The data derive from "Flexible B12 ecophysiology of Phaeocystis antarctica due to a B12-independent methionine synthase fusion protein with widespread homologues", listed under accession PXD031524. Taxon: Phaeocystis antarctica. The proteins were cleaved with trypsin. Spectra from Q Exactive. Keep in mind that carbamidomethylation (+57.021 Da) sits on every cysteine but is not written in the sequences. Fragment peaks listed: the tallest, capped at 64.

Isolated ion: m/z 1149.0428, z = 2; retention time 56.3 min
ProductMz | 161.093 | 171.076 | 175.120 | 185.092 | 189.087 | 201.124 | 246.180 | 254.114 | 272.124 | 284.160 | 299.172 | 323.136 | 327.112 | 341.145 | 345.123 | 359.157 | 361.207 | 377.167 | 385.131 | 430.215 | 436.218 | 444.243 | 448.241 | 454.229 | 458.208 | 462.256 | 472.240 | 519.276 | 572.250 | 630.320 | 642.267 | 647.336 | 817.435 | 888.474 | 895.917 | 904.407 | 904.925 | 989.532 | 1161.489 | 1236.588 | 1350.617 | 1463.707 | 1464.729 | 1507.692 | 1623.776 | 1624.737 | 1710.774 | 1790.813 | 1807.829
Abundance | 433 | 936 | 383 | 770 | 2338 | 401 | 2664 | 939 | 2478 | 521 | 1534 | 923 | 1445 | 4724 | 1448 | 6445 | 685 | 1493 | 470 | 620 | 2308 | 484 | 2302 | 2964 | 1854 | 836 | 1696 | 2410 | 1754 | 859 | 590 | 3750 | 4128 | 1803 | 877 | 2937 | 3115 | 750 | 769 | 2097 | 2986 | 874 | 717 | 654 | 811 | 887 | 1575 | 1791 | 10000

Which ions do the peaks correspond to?
246.180,y2 +VK
361.207,y3 +D
448.241,y4 +S
519.276,y5 +A
647.336,y6 +Q
817.435,y8 +GI
888.474,y9 +A
989.532,y10 +T
1236.588,y12 +SC
1350.617,y13 +N
1463.707,y14 +L
1623.776,y15 +C
1710.774,y16 +S
1807.829,y17 +P
904.407,y17++
189.087,b2 +ST
377.167,b4 +TS
630.320,y6-NH3
1790.813,y17-NH3
895.917,y17-NH3++
171.076,b2-H2O
272.124,b3-H2O
359.157,b4-H2O
472.240,b5-H2O
161.093,a2
185.092,int(PS)
201.124,int(SL)
299.172,int(GIQ)
327.112,int(PSC-H2O)
345.123,int(PSC)
458.208,int(LPSC)
572.250,int(PSCLN)

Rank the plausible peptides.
{"STTSLPSCLNSCTAGIQASDVK": "99%"}

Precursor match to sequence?
Error +1.5 ppm vs. calculated m/z 1149.0410.

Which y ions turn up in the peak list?
y2, y3, y4, y5, y6, y8, y9, y10, y12, y13, y14, y15, y16 and y17.

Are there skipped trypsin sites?
None present.

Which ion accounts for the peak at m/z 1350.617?
It is y13 at m/z 1350.617: the last 13 residues (NSCTAGIQASDVK), charge 1+.